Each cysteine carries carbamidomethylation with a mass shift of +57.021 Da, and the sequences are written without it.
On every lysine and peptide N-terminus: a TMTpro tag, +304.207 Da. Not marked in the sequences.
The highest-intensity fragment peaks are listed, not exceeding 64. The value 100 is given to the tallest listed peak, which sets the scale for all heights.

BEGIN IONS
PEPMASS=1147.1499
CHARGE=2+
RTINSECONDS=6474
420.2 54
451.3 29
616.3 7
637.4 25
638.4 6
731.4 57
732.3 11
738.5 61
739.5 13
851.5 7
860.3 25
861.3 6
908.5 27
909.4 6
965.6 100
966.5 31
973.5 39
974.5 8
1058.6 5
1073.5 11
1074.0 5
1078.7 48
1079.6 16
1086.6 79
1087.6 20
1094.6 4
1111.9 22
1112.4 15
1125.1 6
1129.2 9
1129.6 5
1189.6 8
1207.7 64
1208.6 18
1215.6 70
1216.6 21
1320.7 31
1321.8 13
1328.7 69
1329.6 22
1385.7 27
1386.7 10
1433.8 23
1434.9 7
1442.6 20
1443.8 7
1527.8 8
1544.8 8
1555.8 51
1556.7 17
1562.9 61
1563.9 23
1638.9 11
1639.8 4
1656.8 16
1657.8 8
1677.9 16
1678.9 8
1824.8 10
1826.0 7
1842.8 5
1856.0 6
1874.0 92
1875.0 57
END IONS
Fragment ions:
451.3 → y1
637.4 → y2
738.5 → y3
851.5 → y4
908.5 → y5
965.6 → y6
1078.7 → y7
1207.7 → y8
1320.7 → y9
1433.8 → y10
1562.9 → y11
1677.9 → y12
1874.0 → y14
420.2 → b1
616.3 → b3
731.4 → b4
860.3 → b5
973.5 → b6
1086.6 → b7
1215.6 → b8
1328.7 → b9
1385.7 → b10
1442.6 → b11
1555.8 → b12
1656.8 → b13
1842.8 → b14
1189.6 → y8-H2O
1544.8 → y11-H2O
1856.0 → y14-H2O
1638.9 → b13-H2O
1058.6 → a7
1527.8 → a12
638.4 → y2+i
732.3 → b4+i
739.5 → y3+i
861.3 → b5+i
909.4 → y5+i
966.5 → y6+i
974.5 → b6+i
1079.6 → y7+i
1087.6 → b7+i
1208.6 → y8+i
1216.6 → b8+i
1321.8 → y9+i
1329.6 → b9+i
1386.7 → b10+i
1434.9 → y10+i
1443.8 → b11+i
1556.7 → b12+i
1563.9 → y11+i
1639.8 → b13-H2O+i
1657.8 → b13+i
1678.9 → y12+i
1875.0 → y14+i
Peptide call: DPVDELIELGGITWK (secure)
PTMs: only the fixed ones
Calculated monoisotopic mass: 2292.2862 Da
Intensity explained: 94%
Backbone bonds with an ion: 13 of 14
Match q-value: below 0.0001
Taxon: Streptomyces formicae
Neutral mass: 2292.285 Da
Order taken from the database: P2-V3

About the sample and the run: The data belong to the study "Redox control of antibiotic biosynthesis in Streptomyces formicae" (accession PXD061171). Taxonomy: Streptomyces formicae. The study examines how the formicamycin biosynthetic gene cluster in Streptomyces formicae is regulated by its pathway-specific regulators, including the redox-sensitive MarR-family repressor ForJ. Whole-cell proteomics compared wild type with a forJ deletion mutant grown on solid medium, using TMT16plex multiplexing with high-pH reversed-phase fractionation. Proteins were proteolysed with trypsin. MS/MS on Orbitrap Eclipse, fragmentation by CID. The fragment scans are low resolution (about ±0.5 m/z).